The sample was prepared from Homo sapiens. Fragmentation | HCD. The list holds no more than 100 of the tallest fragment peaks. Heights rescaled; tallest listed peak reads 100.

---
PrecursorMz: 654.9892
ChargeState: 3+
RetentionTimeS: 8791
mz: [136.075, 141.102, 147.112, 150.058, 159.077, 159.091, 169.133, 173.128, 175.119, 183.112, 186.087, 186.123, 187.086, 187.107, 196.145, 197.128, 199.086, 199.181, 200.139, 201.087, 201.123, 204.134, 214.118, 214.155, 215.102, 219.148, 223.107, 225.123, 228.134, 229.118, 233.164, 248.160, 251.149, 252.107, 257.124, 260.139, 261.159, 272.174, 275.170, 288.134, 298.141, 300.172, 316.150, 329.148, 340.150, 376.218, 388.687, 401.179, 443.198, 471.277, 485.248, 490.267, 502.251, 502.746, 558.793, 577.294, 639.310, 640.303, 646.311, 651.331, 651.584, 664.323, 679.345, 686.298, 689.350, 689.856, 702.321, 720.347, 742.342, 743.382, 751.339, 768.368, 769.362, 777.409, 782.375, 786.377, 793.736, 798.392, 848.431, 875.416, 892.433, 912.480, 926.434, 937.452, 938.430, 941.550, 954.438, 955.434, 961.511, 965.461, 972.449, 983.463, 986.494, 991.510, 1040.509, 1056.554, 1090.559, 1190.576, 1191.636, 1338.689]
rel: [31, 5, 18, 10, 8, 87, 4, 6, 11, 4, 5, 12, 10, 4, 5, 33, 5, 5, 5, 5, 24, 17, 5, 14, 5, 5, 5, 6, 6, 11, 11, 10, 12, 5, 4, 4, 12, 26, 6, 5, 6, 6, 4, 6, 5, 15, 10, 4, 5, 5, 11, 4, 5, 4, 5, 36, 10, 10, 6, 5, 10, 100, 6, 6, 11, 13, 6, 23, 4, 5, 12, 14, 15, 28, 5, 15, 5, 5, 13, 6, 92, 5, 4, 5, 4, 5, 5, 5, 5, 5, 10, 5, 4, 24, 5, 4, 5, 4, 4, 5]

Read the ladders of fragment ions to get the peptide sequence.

From precursor m/z 654.9892 and charge 3+, the neutral mass comes to 1961.946 Da.

With water plus a proton (19.018) as the starting point, the y ladder from the C-terminus reads:
y1 147.112: +128.094 = K
y2 204.134: +57.022 = G
y3 275.170: +71.036 = A
y4 376.218: +101.048 = T
y5 490.267: +114.049 = N
y6 577.294: +87.027 = S
y7 664.323: +87.029 = S
y8 777.409: +113.086 = L/I
y9 892.433: +115.024 = D
y10 991.510: +99.077 = V
From the last y ion to the intact peptide (MH+): 971.44 = an unassigned stretch

b ions, from the N-terminus, starting at a proton (1.007):
b2 300.172: +299.165 = a gap, perhaps L/I + W
b4 485.248: +185.076 = a gap, perhaps A + N, or G + Q
b ion 786.377: +301.129 = an unassigned stretch
b ion 972.449: +186.072 = W

Putting the steps together: <gap 299.165><gap 185.076><gap 301.129>WVDLSSNTAGK. This is not a full sequence. L stands for leucine or isoleucine, which have the same mass.

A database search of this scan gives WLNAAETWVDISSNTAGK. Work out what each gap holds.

WL weighs 299.163, for the gap of 299.165.
NA weighs 185.080, for the gap of 185.076.
AET weighs 301.127, for the gap of 301.129.
Total: 1961.948 Da calculated, 1961.946 Da from the precursor.

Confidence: near certain, 99%
What each peak is: 664.323 (y_7), 892.433 (y_9), 159.091 (W immonium), 577.294 (y_6), 777.409 (y_8), 272.174 (a_2), 991.510 (y_10), 201.123 (internal-IS), 147.112 (y_1), 204.134 (y_2), 786.377 (b_7), 376.218 (y_4), 768.368 (b_7-H2O), 186.123 (y_2-H2O), 485.248 (b_4), 229.118 (internal-DI), 972.449 (b_8), 228.134 (internal-LN), 300.172 (b_2), 275.170 (y_3), 298.141 (internal-DIS-H2O), 173.128 (internal-IS-CO), 875.416 (y_9-NH3), 646.311 (y_7-H2O), 186.087 (internal-NA), 215.102 (internal-VD), 288.134 (internal-TW), 955.434 (b_8-NH3), 200.139 (internal-LN-CO), 201.087 (internal-AE), 954.438 (b_8-H2O), 183.112 (internal-IS-H2O), 187.107 (y_2-NH3), 401.179 (internal-WVD), 257.124 (internal-NAA), 316.150 (internal-DIS), 260.139 (internal-TW-CO), 490.267 (y_5)